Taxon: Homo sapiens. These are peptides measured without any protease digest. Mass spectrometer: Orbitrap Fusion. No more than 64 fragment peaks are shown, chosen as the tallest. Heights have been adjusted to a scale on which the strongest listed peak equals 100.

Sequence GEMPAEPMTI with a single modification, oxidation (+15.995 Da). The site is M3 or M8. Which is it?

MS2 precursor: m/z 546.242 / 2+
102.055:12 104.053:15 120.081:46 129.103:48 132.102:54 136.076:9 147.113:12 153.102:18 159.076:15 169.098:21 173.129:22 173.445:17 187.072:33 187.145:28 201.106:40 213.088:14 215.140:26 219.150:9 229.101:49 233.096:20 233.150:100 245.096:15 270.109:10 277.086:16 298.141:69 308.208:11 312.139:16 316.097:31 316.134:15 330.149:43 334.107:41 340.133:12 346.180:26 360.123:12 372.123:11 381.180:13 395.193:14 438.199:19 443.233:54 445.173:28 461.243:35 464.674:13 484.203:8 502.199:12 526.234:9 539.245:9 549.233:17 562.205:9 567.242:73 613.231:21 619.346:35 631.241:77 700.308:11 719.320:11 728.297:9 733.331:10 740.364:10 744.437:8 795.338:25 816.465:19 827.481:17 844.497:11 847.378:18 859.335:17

It is M3, and not M8, that fits b_3 at 334.107, y_4 at 461.243 and b_6 at 631.241. The peptide is GEM[Oxidation]PAEPMTI, with the modification on M3.

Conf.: 0.99
Peak assignments:
* 102.055 = imm. E
* 104.053 = imm. M
* 132.102 = y_1
* 159.076 = a_2
* 187.072 = b_2
* 215.140 = y_2-H2O
* 233.150 = y_2
* 270.109 = b_3-CH4SO
* 298.141 = int PAE
* 312.139 = int PMT-H2O
* 316.097 = b_3-H2O
* 316.134 = int M[Oxidation]PA
* 330.149 = int PMT
* 334.107 = b_3
* 346.180 = y_3-H2O
* 395.193 = int PAEP
* 438.199 = b_5-CH4SO
* 443.233 = y_4-H2O
* 445.173 = int EM[Oxidation]PA
* 461.243 = y_4
* 502.199 = b_5
* 526.234 = int PAEPM
* 567.242 = b_6-CH4SO
* 613.231 = b_6-H2O
* 631.241 = b_6
* 728.297 = b_7
* 740.364 = y_7-H2O
* 795.338 = b_8-CH4SO
* 859.335 = b_8